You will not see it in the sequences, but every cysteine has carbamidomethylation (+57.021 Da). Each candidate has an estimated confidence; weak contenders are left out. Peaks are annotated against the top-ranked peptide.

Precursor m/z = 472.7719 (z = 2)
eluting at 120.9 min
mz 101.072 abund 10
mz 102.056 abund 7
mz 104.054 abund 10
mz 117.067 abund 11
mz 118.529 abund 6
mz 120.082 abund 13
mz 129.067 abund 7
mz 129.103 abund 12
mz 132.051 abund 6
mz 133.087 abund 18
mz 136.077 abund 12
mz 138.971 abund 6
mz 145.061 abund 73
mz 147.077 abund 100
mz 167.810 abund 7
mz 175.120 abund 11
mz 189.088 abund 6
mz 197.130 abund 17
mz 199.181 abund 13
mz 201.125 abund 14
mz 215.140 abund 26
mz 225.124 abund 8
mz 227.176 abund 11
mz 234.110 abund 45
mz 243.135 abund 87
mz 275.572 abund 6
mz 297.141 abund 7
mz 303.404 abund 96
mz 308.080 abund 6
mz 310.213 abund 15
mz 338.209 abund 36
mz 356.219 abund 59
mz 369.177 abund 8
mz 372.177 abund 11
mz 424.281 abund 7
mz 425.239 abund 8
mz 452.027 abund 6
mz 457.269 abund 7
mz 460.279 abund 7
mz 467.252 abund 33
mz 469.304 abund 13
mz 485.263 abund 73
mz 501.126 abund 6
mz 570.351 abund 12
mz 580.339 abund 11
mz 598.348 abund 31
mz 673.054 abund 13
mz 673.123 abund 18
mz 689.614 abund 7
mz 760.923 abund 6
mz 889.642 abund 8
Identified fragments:
- a1+, 102.056
- SG-CO internal, 117.067
- y2-H2O+, 129.067
- SG internal, 145.061
- y2+, 147.077
- LI-CO internal, 199.181
- IS internal, 201.125
- a2+, 215.140
- b2-H2O+, 225.124
- LI internal, 227.176
- y3+, 234.110
- b2+, 243.135
- b3-H2O+, 338.209
- b3+, 356.219
- a4+, 457.269
- y5+, 460.279
- b4-H2O+, 467.252
- LIEI internal, 469.304
- b4+, 485.263
- a5+, 570.351
- b5-H2O+, 580.339
- b5+, 598.348
Candidate sequences:
1. ELIEIISGA (99%)
Formula: C42H73N9O15; Calculated monoisotopic mass: 943.5226 Da; Explained intensity: 65%; Cleavages seen: 6 of 8; Protein match: ATP synthase subunit gamma, mitochondrial (ATPsyngamma, O01666); Protein positions: 285-293; Organism: Drosophila melanogaster

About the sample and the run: Sample from Drosophila melanogaster. The proteins underwent trypsin digestion. Fragmentation | HCD.